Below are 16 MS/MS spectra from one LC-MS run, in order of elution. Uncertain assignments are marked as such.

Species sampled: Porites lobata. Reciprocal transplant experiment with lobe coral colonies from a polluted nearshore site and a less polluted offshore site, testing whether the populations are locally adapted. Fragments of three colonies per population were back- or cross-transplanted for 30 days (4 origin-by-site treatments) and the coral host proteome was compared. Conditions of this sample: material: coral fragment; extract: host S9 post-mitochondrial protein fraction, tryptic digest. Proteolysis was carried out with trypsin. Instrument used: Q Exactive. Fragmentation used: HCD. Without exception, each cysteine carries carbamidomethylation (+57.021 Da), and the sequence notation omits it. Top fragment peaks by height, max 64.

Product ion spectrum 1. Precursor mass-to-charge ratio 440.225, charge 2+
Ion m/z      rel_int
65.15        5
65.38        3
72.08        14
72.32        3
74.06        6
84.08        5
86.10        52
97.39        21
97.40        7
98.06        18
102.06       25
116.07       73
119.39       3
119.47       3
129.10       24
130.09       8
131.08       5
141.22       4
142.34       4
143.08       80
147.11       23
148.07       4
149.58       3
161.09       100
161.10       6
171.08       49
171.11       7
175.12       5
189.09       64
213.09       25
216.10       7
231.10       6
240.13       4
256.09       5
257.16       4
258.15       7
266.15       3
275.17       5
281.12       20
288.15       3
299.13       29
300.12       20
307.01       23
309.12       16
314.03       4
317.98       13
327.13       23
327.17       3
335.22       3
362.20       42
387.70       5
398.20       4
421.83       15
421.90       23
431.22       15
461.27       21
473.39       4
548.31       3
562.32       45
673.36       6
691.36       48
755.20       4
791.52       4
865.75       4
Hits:
1. STETVSQK (confidence 0.98)
Mods: none
Formula: C35H62N10O16
Monoisotopic mass: 878.4345 Da
Annotated peaks:
| m/z | ion |
|---|---|
| 72.08 | imm. V |
| 74.06 | imm. T |
| 84.08 | imm. K-NH3 |
| 102.06 | imm. E |
| 129.10 | y1-H2O |
| 130.09 | y1-NH3 |
| 147.11 | y1 |
| 161.09 | a2 |
| 171.08 | b2-H2O |
| 189.09 | b2 |
| 213.09 | TE-H2O internal |
| 216.10 | SQ internal |
| 231.10 | TE internal |
| 257.16 | y2-H2O |
| 258.15 | y2-NH3 |
| 275.17 | y2 |
| 288.15 | TVS internal |
| 300.12 | b3-H2O |
| 362.20 | y3 |
| 387.70 | y7-H2O++ |
| 431.22 | prec-H2O++ |
| 461.27 | y4 |
| 562.32 | y5 |
| 673.36 | y6-H2O |
| 691.36 | y6 |

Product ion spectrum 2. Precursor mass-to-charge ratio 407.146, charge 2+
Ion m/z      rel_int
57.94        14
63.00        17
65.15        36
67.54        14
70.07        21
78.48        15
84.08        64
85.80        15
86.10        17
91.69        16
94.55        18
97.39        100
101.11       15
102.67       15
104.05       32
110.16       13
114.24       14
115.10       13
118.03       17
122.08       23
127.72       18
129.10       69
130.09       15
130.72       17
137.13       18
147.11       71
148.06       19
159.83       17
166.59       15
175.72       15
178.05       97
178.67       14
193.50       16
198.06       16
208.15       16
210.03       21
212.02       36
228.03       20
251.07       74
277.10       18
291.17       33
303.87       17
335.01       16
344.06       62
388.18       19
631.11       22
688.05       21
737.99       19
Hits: unidentified

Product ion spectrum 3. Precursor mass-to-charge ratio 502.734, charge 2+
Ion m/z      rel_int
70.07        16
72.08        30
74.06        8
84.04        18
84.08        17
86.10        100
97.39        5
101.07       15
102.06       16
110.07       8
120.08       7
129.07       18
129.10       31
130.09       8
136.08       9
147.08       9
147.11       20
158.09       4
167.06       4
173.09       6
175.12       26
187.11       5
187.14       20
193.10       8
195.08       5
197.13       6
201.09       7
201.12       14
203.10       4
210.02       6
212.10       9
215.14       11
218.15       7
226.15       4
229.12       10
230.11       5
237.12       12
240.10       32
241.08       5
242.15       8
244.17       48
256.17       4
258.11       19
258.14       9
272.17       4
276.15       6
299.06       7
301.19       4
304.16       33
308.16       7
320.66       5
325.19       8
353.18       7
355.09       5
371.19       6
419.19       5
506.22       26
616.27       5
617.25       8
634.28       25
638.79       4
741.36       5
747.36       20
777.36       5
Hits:
1. EQIQSDER (confidence 0.98)
Mods: none
Formula: C39H65N13O18
Monoisotopic mass: 1003.4571 Da
Annotated peaks:
| m/z | ion |
|---|---|
| 84.04 | imm. E-H2O |
| 86.10 | imm. L/I |
| 101.07 | imm. Q |
| 102.06 | a1 |
| 158.09 | y1-NH3 |
| 175.12 | y1 |
| 230.11 | a2 |
| 240.10 | b2-H2O |
| 241.08 | b2-NH3 |
| 242.15 | QI internal |
| 258.11 | b2 |
| 304.16 | y2 |
| 353.18 | b3-H2O |
| 419.19 | y3 |
| 506.22 | y4 |
| 616.27 | y5-H2O |
| 617.25 | y5-NH3 |
| 634.28 | y5 |
| 747.36 | y6 |

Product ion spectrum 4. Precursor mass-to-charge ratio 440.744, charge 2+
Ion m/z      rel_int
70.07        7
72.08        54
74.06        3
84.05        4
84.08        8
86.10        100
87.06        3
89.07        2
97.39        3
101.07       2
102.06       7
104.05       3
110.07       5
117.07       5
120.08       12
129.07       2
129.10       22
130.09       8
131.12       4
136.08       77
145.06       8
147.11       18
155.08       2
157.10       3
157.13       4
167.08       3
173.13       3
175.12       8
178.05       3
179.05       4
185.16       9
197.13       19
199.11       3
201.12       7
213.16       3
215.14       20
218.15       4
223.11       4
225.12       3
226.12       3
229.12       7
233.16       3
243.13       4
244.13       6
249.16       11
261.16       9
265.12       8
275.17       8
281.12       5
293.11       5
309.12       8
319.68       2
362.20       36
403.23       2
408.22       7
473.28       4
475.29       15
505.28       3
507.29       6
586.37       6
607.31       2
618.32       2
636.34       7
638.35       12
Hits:
1. ELYISGAK (confidence 0.95)
Mods: none
Formula: C40H65N9O13
Monoisotopic mass: 879.4702 Da
Annotated peaks:
| m/z | ion |
|---|---|
| 84.05 | imm. E-H2O |
| 84.08 | imm. K-NH3 |
| 86.10 | imm. L/I |
| 101.07 | GA-CO internal |
| 102.06 | a1 |
| 117.07 | SG-CO internal |
| 129.07 | GA internal |
| 129.10 | y1-H2O |
| 130.09 | y1-NH3 |
| 136.08 | imm. Y |
| 145.06 | SG internal |
| 147.11 | y1 |
| 201.12 | y2-NH3 |
| 215.14 | a2 |
| 218.15 | y2 |
| 225.12 | b2-H2O |
| 243.13 | b2 |
| 275.17 | y3 |
| 319.68 | y6++ |
| 362.20 | y4 |
| 475.29 | y5 |
| 638.35 | y6 |

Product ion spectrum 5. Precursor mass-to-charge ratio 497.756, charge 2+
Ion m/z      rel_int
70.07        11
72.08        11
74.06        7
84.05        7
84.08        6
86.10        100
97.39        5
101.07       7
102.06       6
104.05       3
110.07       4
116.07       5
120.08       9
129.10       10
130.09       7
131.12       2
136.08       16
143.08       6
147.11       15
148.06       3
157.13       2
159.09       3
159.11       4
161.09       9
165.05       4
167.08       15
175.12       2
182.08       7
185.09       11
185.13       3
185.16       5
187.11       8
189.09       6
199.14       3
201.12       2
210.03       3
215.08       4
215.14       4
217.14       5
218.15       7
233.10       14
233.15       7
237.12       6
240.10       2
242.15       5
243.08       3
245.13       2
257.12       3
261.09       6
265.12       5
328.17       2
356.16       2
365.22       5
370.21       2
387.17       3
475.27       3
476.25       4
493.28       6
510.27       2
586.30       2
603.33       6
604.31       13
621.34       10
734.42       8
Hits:
1. EMIQQFAK (confidence 0.98)
Mods: none
Formula: C44H71N11O13S
Monoisotopic mass: 993.4954 Da
Annotated peaks:
| m/z | ion |
|---|---|
| 84.05 | imm. E-H2O |
| 84.08 | imm. K-NH3 |
| 86.10 | imm. L/I |
| 101.07 | imm. Q |
| 102.06 | a1 |
| 104.05 | imm. M |
| 120.08 | imm. F |
| 129.10 | y1-H2O |
| 130.09 | y1-NH3 |
| 147.11 | y1 |
| 201.12 | y2-NH3 |
| 217.14 | MI-CO internal |
| 218.15 | y2 |
| 233.10 | a2 |
| 242.15 | IQ internal |
| 243.08 | b2-H2O |
| 245.13 | MI internal |
| 257.12 | QQ internal |
| 261.09 | b2 |
| 356.16 | b3-H2O |
| 365.22 | y3 |
| 370.21 | IQQ internal |
| 475.27 | y4-H2O |
| 476.25 | y4-NH3 |
| 493.28 | y4 |
| 604.31 | y5-NH3 |
| 621.34 | y5 |
| 734.42 | y6 |

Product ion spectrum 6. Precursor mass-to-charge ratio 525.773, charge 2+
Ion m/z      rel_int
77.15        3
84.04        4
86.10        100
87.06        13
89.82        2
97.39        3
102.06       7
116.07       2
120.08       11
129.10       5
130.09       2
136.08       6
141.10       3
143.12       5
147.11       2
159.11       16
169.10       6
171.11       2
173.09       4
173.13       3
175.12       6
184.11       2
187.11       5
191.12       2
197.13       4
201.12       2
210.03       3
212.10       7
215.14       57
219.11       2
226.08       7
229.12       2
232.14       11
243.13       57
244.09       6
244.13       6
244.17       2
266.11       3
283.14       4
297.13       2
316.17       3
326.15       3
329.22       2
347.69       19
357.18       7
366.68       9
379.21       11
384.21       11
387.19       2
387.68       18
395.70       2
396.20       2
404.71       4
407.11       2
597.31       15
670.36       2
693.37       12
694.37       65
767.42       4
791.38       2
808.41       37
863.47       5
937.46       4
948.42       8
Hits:
1. LENPAFFGR (confidence 0.95)
Mods: none
Formula: C49H71N13O13
Monoisotopic mass: 1049.5294 Da
Annotated peaks:
| m/z | ion |
|---|---|
| 84.04 | imm. E-H2O |
| 86.10 | imm. L/I |
| 87.06 | imm. N |
| 102.06 | imm. E |
| 120.08 | imm. F |
| 141.10 | PA-CO internal |
| 169.10 | PA internal |
| 175.12 | y1 |
| 184.11 | NP-CO internal |
| 191.12 | AF-CO internal |
| 212.10 | NP internal |
| 215.14 | a2 |
| 219.11 | AF internal |
| 226.08 | EN-H2O internal |
| 232.14 | y2 |
| 243.13 | b2 |
| 244.09 | EN internal |
| 283.14 | NPA internal |
| 316.17 | PAF internal |
| 347.69 | y6++ |
| 357.18 | b3 |
| 379.21 | y3 |
| 396.20 | y7-NH3++ |
| 404.71 | y7++ |
| 597.31 | y5 |
| 694.37 | y6 |
| 791.38 | y7-NH3 |
| 808.41 | y7 |
| 937.46 | y8 |

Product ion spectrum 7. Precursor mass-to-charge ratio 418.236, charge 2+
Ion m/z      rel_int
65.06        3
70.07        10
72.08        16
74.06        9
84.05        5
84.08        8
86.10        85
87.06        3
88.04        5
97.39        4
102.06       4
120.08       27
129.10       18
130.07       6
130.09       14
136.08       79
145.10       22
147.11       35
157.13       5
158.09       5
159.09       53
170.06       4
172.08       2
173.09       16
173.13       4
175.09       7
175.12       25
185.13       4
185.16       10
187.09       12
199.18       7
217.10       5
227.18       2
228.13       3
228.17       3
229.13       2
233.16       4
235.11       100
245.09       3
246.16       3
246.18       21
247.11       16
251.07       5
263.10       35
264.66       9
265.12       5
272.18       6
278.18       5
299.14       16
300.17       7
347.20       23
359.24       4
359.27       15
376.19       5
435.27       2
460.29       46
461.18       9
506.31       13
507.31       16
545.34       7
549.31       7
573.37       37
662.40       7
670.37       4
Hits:
1. DFLLTAR (confidence 0.85)
Mods: none
Formula: C38H62N10O11
Monoisotopic mass: 834.4600 Da
Annotated peaks:
| m/z | ion |
|---|---|
| 74.06 | imm. T |
| 86.10 | imm. L/I |
| 88.04 | a1 |
| 120.08 | imm. F |
| 145.10 | TA-CO internal |
| 158.09 | y1-NH3 |
| 173.09 | TA internal |
| 175.12 | y1 |
| 199.18 | LL-CO internal |
| 227.18 | LL internal |
| 229.13 | y2-NH3 |
| 235.11 | a2 |
| 245.09 | b2-H2O |
| 246.16 | y2 |
| 263.10 | b2 |
| 278.18 | y5-H2O++ |
| 347.20 | y3 |
| 376.19 | b3 |
| 460.29 | y4 |
| 573.37 | y5 |

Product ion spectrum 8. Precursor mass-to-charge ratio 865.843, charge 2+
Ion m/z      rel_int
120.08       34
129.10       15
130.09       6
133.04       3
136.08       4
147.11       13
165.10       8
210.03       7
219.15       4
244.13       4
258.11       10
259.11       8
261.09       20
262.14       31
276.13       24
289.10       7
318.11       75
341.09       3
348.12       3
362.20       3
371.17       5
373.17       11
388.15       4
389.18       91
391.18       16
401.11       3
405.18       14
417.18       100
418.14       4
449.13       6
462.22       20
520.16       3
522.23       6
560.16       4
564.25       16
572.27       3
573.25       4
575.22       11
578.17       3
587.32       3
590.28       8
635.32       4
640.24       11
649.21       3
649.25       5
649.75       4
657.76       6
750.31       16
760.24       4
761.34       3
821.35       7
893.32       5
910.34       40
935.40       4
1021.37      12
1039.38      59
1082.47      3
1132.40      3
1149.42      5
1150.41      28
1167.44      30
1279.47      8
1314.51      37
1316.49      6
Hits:
1. QMNCENFPEFGDDK (confidence 0.30)
Annotated peaks:
| m/z | ion |
|---|---|
| 120.08 | imm. F |
| 129.10 | y1-H2O |
| 130.09 | y1-NH3 |
| 133.04 | imm. C(cam) |
| 147.11 | y1 |
| 244.13 | y2-H2O |
| 262.14 | y2 |
| 760.24 | b6-NH3 |
| 1021.37 | b8 |
| 1132.40 | b9-H2O |
| 1150.41 | b9 |
| 1279.47 | b10-H2O |

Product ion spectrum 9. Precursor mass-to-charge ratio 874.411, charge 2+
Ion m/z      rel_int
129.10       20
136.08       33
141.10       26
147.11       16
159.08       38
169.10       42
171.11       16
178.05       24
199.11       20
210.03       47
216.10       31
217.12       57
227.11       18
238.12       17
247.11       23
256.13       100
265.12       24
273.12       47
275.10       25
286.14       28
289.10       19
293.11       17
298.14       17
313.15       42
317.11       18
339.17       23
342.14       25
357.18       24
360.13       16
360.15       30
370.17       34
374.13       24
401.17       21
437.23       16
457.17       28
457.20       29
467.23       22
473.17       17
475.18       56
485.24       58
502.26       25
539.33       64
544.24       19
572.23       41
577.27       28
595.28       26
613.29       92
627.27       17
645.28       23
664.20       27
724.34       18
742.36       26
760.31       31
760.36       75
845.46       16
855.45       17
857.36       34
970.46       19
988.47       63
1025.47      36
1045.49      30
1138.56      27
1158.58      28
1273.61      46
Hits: unassigned

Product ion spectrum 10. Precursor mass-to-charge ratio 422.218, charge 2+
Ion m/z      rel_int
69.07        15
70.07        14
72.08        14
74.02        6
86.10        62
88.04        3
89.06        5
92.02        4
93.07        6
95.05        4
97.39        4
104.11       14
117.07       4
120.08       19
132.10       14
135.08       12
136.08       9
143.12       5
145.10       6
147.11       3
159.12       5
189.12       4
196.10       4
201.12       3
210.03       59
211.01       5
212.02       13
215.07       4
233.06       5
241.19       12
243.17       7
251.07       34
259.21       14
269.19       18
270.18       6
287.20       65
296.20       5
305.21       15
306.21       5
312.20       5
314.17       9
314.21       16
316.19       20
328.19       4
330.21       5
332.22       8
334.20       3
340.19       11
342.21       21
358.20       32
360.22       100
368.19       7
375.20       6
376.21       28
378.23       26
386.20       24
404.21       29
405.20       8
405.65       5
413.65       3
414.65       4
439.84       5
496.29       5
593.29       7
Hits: no reliable match

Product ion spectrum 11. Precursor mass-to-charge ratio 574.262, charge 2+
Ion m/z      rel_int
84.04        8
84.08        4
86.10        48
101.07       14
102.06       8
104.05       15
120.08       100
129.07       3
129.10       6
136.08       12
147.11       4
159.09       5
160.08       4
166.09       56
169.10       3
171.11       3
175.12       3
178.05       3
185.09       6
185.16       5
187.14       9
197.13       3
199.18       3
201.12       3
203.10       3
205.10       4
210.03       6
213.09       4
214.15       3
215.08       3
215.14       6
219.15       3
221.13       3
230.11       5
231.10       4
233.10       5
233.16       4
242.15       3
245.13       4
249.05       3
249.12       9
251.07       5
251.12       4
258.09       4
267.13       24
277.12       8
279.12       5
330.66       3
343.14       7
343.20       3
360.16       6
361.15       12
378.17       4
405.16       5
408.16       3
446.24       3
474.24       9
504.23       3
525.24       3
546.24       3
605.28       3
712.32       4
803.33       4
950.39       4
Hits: none found

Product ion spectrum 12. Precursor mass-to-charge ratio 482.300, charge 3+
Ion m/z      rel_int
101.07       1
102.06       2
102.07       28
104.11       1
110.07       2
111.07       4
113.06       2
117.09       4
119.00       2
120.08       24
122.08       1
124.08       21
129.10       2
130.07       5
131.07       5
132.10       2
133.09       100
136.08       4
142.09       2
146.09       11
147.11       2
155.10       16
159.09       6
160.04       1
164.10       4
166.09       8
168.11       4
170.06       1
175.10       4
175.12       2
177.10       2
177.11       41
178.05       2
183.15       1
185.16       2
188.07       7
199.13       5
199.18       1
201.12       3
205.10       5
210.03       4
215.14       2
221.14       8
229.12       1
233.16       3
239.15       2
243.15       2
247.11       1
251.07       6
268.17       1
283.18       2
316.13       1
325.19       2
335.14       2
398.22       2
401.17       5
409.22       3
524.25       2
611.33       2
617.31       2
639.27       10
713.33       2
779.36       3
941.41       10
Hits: no reliable match

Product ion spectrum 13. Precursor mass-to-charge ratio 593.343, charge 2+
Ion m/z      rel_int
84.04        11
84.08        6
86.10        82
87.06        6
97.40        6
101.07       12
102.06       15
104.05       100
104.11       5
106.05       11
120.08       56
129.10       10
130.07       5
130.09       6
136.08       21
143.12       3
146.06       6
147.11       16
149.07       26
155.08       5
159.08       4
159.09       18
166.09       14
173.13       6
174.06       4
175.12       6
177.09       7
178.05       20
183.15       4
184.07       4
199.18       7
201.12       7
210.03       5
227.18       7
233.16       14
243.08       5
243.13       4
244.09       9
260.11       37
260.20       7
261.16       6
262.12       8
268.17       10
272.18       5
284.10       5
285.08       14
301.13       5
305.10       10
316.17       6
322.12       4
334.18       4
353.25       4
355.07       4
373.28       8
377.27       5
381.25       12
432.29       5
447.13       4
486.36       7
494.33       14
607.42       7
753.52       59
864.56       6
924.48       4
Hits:
1. (ac)-MMQPGIILLK (confidence 0.90)
Mods: acetylation on the N-terminus
Formula: C54H96N12O13S2
Monoisotopic mass: 1184.6661 Da
Annotated peaks:
| m/z | ion |
|---|---|
| 84.04 | imm. Q-NH3 |
| 84.08 | imm. K-NH3 |
| 86.10 | imm. L/I |
| 101.07 | imm. Q |
| 104.05 | imm. M |
| 129.10 | y1-H2O |
| 130.09 | y1-NH3 |
| 146.06 | a1 |
| 147.11 | y1 |
| 174.06 | b1 |
| 260.20 | y2 |
| 268.17 | PGI internal |
| 305.10 | b2 |
| 373.28 | y3 |
| 377.27 | y7++ |
| 381.25 | PGII internal |
| 486.36 | y4 |
| 494.33 | PGIIL internal |
| 607.42 | PGIILL internal |
| 753.52 | y7 |
| 864.56 | y8-NH3 |

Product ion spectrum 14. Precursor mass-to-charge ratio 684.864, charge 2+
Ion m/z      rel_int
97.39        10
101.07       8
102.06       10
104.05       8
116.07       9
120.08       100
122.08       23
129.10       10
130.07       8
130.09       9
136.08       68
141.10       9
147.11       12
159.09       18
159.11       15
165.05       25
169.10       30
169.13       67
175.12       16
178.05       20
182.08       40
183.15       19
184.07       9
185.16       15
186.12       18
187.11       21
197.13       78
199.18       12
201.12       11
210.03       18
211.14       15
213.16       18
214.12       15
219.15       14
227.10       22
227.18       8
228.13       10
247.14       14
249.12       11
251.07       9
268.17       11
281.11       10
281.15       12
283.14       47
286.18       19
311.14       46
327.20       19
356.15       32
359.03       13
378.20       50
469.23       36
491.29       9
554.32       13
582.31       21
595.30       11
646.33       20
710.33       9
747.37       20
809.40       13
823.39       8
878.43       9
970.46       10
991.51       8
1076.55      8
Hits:
1. SVVLFTEANFGGK (confidence 0.70)
Annotated peaks:
| m/z | ion |
|---|---|
| 102.06 | imm. E |
| 120.08 | imm. F |
| 129.10 | y1-H2O |
| 130.09 | y1-NH3 |
| 147.11 | y1 |
| 159.11 | a2 |
| 169.10 | b2-H2O |
| 186.12 | y2-H2O |
| 187.11 | b2 |
| 268.17 | b3-H2O |
| 286.18 | b3 |
| 823.39 | y8 |
| 970.46 | y9 |

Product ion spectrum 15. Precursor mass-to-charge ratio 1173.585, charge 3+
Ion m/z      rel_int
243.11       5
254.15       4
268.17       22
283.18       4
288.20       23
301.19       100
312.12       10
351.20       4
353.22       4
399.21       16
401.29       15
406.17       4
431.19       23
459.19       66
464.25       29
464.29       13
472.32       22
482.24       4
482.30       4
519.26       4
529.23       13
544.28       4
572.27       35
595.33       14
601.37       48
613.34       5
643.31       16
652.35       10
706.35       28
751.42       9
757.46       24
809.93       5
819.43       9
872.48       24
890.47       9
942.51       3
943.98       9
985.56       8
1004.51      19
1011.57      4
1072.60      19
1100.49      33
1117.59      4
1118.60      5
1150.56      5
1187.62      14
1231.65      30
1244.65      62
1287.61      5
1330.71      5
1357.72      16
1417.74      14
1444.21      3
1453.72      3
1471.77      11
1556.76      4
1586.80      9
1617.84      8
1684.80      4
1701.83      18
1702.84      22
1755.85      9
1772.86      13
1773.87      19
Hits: no peptide assigned

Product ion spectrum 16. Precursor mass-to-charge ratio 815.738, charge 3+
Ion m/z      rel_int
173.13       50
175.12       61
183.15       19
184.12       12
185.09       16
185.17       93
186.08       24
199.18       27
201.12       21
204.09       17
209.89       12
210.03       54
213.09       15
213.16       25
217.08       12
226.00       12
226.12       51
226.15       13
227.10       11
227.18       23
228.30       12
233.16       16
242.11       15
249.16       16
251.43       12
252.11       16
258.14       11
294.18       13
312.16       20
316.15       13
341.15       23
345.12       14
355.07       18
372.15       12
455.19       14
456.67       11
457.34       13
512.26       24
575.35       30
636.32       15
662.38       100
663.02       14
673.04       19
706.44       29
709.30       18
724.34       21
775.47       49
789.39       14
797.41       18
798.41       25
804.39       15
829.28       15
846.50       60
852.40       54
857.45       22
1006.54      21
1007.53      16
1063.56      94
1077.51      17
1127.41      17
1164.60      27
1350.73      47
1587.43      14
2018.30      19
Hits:
1. FLHNPDQPQGFTGCALSSTIVR (confidence 0.99)
Mods: only the fixed ones
Formula: C107H165N31O33S
Monoisotopic mass: 2444.1907 Da
Annotated peaks:
| m/z | ion |
|---|---|
| 175.12 | y1 |
| 233.16 | a2 |
| 341.15 | PDQ internal |
| 455.19 | NPDQ internal |
| 512.26 | b4 |
| 575.35 | y5 |
| 662.38 | y6 |
| 724.34 | b6 |
| 775.47 | y7 |
| 797.41 | y15++ |
| 846.50 | y8 |
| 852.40 | b7 |
| 1006.54 | y9 |
| 1063.56 | y10 |
| 1077.51 | b9 |
| 1164.60 | y11 |